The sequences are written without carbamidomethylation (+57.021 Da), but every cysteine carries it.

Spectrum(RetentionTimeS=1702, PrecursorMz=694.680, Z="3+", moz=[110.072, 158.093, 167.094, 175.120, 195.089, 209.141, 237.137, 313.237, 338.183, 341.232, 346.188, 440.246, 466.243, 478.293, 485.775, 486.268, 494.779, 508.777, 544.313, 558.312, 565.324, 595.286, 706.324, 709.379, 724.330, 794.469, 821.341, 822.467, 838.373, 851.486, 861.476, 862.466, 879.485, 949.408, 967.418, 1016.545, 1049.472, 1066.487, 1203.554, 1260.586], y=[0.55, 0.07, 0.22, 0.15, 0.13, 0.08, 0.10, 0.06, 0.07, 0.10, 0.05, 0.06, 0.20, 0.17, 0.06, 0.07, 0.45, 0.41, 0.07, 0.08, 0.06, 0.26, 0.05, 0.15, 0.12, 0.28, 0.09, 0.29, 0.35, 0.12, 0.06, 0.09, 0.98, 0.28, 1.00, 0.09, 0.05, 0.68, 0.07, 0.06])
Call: RAIHSSGLGHVENEEQYR 99%
Modified residues: none; Calculated mass: 2081.0039 Da; Cleavages seen: 14 of 17; Protein match: Arf-GAP with SH3 domain, ANK repeat and PH domain-containing protein 3 (ASAP3, Q8TDY4); Position in protein: 60-77; Taxon: Homo sapiens; Neutral mass: 2081.018 Da; Order taken from the database: R1-I3, S6-G7
Marked peaks:
| m/z | ion |
|---|---|
| 967.418 | y7 |
| 879.485 | b9 |
| 1066.487 | y8 |
| 110.072 | immonium H |
| 508.777 | b10(2+) |
| 838.373 | y6 |
| 822.467 | b8 |
| 794.469 | a8 |
| 949.408 | y7-18 |
| 595.286 | y4 |
| 167.094 | internal GH-28 |
| 466.243 | y3 |
| 478.293 | b4 |
| 175.120 | y1 |
| 709.379 | b7 |
| 195.089 | internal GH |
| 851.486 | a9 |
| 724.330 | y5 |
| 237.137 | internal HV |
| 341.232 | b3 |
| 1016.545 | b10 |
| 821.341 | y6-17 |
| 862.466 | b9-17 |
| 209.141 | internal HV-28 |
| 558.312 | b11(2+) |
| 338.183 | y2 |
| 158.093 | y1-17 |
| 1203.554 | y9 |
| 440.246 | b9(2+) |
| 313.237 | a3 |
| 565.324 | b5 |
| 861.476 | b9-18 |
| 346.188 | b7-18(2+) |
| 706.324 | y5-18 |

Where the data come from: The biological material was derived from Homo sapiens. Frag. method: HCD.